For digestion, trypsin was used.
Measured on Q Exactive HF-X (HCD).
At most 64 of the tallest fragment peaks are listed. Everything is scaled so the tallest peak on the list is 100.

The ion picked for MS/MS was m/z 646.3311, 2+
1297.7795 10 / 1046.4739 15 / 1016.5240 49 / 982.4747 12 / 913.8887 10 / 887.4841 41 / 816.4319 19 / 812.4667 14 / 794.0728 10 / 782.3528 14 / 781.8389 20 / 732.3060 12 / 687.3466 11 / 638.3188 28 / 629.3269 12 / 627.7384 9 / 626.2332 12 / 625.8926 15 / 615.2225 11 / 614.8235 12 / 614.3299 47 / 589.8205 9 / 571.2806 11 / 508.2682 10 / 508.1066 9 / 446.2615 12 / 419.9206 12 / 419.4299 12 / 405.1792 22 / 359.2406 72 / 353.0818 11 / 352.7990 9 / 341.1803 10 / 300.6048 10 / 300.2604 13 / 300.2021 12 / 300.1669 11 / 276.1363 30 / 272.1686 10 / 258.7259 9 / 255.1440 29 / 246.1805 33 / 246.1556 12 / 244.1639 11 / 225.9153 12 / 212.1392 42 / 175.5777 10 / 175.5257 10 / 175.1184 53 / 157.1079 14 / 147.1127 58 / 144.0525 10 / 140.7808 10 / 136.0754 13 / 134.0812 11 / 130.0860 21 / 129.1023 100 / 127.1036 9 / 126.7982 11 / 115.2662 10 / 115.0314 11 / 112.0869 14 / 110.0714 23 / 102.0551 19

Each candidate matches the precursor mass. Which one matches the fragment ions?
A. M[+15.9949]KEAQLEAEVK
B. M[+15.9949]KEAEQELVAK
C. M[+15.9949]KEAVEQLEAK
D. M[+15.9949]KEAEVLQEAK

(A)

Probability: 99%
Annotation: 102.06 imm(E), 129.10 y1-H2O, 130.09 y1-NH3, 147.11 y1, 212.14 b2-CH4SO, 246.18 y2, 276.14 b2, 341.18 b3-CH4SO, 405.18 b3, 446.26 y4, 614.33 parent-CH4SO(2+), 816.43 y7, 887.48 y8, 982.47 b9-CH4SO, 1016.52 y9, 1046.47 b9